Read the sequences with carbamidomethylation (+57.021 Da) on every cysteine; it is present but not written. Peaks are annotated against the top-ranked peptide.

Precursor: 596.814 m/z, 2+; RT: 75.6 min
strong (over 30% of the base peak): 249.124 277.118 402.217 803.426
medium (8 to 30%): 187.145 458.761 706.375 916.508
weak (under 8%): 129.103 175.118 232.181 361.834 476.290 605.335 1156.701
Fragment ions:
* 175.118 = y(1)
* 476.290 = y(4)
* 605.335 = y(5)
* 706.375 = y(6)
* 803.426 = y(7)
* 402.217 = y(7)++
* 916.508 = y(8)
* 458.761 = y(8)++
* 277.118 = b(2)
* 249.124 = a(2)
Putative peptide: FELPTESTIR
Certainty: confident
Calculated monoisotopic mass: 1191.6136 Da; Cleavages seen: 6 of 9; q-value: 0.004; Protein match: Vitellogenin domain-containing protein (RvY_01091-1, A0A1D1UL60); Residues: 2315-2324; Species: Ramazzottius varieornatus; Neutral mass: 1191.613 Da; Cleavage: one end was not made by the enzyme

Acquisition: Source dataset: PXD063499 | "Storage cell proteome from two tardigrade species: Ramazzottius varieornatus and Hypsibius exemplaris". The study's record names Ramazzottius varieornatus and Hypsibius exemplaris. Two tardigrade species with different desiccation tolerance were compared by proteomics of their isolated storage cells, aiming to identify protein differences that could explain the tolerance disparity. Storage cells were isolated from starved adult animals of each species. Recorded for this sample: material: storage cells; treatment: starved 48 h. Protease: trypsin. Instrument and fragmentation method: Orbitrap Exploris 480, HCD.